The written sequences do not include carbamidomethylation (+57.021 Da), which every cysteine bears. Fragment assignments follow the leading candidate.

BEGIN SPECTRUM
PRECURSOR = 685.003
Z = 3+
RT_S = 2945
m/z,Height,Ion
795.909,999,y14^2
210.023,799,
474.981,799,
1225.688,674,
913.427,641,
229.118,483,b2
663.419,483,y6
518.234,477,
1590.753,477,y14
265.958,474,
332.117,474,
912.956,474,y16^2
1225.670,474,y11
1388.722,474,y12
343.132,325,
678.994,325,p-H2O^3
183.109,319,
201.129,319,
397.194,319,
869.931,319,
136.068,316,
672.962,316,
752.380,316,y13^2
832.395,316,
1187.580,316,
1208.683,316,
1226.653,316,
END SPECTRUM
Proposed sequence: IDSFSDYPTNSYGIAFKK (confidence 0.90)
Formula: C95H137N21O30; Monoisotopic mass: 2051.9840 Da; Share of listed intensity explained: 37%; Bonds covered: 6 of 17; Neutral mass: 2051.987 Da; Stretches of unproven order: I1-D2, S3-F4, P8-Y12, G13-K18

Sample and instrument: Enzymatic digestion was performed using trypsin.